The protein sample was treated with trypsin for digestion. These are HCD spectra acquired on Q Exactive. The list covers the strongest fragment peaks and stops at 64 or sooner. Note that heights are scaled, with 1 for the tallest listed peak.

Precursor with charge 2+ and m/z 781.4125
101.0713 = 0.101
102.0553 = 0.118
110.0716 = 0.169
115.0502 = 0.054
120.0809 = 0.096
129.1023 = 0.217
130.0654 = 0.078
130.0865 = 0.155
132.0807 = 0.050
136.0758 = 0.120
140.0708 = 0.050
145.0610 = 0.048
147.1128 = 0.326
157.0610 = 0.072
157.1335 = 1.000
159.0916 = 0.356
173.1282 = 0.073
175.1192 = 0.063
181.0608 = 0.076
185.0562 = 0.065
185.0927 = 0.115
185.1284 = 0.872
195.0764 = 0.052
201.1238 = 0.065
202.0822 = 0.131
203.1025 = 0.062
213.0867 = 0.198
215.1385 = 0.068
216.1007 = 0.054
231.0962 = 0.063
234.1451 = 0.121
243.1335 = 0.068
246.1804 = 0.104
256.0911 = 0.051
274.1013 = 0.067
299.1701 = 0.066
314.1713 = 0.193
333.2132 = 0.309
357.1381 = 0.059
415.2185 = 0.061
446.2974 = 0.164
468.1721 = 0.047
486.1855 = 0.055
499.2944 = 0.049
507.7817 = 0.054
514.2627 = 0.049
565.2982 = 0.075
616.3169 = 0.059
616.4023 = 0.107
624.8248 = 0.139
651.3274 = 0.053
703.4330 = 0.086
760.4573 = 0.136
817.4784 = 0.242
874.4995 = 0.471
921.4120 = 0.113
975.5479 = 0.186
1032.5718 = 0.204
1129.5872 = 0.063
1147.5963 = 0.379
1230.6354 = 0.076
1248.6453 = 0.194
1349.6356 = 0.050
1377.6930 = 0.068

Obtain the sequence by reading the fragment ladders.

Given a precursor m/z of 781.4125 and a charge of 2+, the neutral mass equals 1560.810 Da.

y ions read from the C-terminal end; the starting point is water plus a proton (19.018):
y1 147.1128: +128.0950 = K
y2 246.1804: +99.0676 = V
y3 333.2132: +87.0328 = S
y4 446.2974: +113.0842 = L/I
y6 616.4023: +170.1049 = perhaps A + V, or G + L/I (order unknown)
y7 703.4330: +87.0307 = S
y8 760.4573: +57.0243 = G
y9 817.4784: +57.0211 = G
y10 874.4995: +57.0211 = G
y11 975.5479: +101.0484 = T
y12 1032.5718: +57.0239 = G
y13 1147.5963: +115.0245 = tentatively D
y14 1248.6453: +101.0490 = T
y15 1377.6930: +129.0477 = E
What remains between the final y ion and the whole peptide (MH+)? 184.12 = perhaps A + L/I (order unknown)

b ladder, read from the N-terminal end, beginning with a proton (1.007):
b2 185.1284: +184.1211 = perhaps A + L/I (order unknown)
b3 314.1713: +129.0429 = E
b4 415.2185: +101.0472 = T

Result: [gap 184.1211]ET[gap 115.0245]GTGGGS[gap 170.1049]LSVK, incomplete where a mass is shown. L stands for leucine or isoleucine, which have the same mass.

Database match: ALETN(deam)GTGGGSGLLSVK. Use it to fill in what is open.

AL accounts for the 184.1211 gap (calc. 184.121).
N(deam) accounts for the 115.0245 gap (calc. 115.027).
GL accounts for the 170.1049 gap (calc. 170.106).
Its calculated mass is 1560.800 Da, and the precursor gives 1560.810.

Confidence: 0.90
Fragment assignments:
a2: 157.13
b2: 185.13
y10: 874.50
y13: 1147.60
y1: 147.11
y3: 333.21
y9: 817.48
y1-H2O: 129.10
y12: 1032.57
internal-ET-H2O: 213.09
y14: 1248.65
b3: 314.17
y11: 975.55
y4: 446.30
y1-NH3: 130.09
y14²⁺: 624.82
y8: 760.46
internal-GGS: 202.08
imm. E: 102.06
y6: 616.40
y2: 246.18
y7: 703.43
y14-H2O: 1230.64
y13-H2O²⁺: 565.30
internal-LS-CO: 173.13
internal-LE-CO: 215.14
y15: 1377.69
internal-LE: 243.13
internal-TN(deam)G: 274.10
internal-LS: 201.12
internal-ET: 231.10
y13-H2O: 1129.59
internal-ET-CO: 203.10
b4: 415.22
y14-NH3²⁺: 616.32
y12-H2O²⁺: 507.78
internal-GG: 115.05
internal-TN(deam)G-H2O: 256.09
internal-GS: 145.06